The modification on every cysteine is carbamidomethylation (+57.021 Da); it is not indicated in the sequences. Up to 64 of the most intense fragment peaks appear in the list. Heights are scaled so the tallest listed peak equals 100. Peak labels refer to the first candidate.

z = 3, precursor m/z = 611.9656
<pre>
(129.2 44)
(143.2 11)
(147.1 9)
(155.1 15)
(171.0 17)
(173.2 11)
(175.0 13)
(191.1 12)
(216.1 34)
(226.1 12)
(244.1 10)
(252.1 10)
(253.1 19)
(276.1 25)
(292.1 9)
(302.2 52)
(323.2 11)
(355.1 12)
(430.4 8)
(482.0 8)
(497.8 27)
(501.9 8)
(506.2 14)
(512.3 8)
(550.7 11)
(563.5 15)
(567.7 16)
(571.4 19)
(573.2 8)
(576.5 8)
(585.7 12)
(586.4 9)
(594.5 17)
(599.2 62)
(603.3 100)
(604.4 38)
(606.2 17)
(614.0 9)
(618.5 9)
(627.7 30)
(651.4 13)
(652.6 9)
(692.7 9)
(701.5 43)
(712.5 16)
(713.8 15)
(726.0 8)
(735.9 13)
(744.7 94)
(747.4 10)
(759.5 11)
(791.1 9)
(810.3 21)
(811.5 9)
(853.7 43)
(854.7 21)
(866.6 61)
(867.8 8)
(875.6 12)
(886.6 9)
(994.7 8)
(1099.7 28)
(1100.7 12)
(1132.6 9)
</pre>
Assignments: y1 +R at 175.0; y2 +T at 276.1; y4 +TE at 506.2; y5 +P at 603.3; y5 2+ at 302.2; y7 +GV at 759.5; y9 2+ +KD at 501.9; y10 +P at 1099.7; y10 2+ at 550.7; y11 2+ +P at 599.2; y12 2+ +G at 627.7; y14 2+ +SF at 744.7; y15 2+ +M at 810.3; y16 2+ +S at 853.7; b2 +GA at 129.2; b3 +S at 216.1; b12 at 1132.6; y5-NH3 at 586.4; y12-H2O 2+ at 618.5; parent-H2O 3+ at 606.2; y5 13C at 604.4; y10 13C at 1100.7
Likeliest peptide: GASMSFGPPKDGVPTETR
Confidence: confident, 99%
Error: +1.2 ppm
Matched intensity: 54%
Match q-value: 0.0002
Observed mass: 1832.875 Da
Residues the ladder does not order: G1-A2, S5-F6, K10-D11, T15-E16

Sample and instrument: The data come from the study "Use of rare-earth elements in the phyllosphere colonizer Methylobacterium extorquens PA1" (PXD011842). The material is from Methylorubrum extorquens PA1. Digest: trypsin. Instrument and fragmentation method: Orbitrap Fusion, HCD. Fragment tolerance: 0.5 m/z.